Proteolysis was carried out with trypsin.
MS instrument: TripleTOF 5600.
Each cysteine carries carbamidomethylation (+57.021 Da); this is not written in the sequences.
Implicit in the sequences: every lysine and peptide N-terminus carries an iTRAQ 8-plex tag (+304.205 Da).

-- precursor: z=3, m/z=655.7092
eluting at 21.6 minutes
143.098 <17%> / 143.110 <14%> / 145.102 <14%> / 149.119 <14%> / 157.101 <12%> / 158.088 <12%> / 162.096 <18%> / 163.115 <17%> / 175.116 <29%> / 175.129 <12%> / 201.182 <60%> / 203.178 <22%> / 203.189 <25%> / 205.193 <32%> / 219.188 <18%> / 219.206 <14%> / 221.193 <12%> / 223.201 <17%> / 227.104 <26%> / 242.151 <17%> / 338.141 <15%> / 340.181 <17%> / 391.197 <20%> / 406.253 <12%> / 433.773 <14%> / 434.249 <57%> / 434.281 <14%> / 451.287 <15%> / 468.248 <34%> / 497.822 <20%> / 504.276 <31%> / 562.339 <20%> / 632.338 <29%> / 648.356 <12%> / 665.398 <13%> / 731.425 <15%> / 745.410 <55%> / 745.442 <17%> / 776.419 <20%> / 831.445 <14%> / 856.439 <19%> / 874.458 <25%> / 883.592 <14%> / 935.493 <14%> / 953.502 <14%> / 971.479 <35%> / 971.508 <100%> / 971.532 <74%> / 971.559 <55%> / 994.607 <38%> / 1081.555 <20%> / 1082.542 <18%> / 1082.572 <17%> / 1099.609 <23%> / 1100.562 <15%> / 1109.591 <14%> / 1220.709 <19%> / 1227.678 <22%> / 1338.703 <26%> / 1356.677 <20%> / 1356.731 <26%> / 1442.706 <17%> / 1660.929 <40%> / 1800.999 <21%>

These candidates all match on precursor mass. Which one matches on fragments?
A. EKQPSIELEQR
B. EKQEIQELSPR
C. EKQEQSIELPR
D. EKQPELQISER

Option D. b and y ions matched: 6 for A, 6 for B, 6 for C and 12 for D.

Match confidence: firm
Fragment annotation: 175.116: y1, 391.197: y3, 504.276: y4, 632.338: y5, 745.410: y6, 874.458: y7, 971.508: y8, 434.249: b1, 433.773: b2²⁺, 994.607: b3, 1220.709: b5, 731.425: b7²⁺, 856.439: y7-H2O, 953.502: y8-H2O, 1081.555: y9-H2O, 1082.542: y9-NH3, 406.253: a1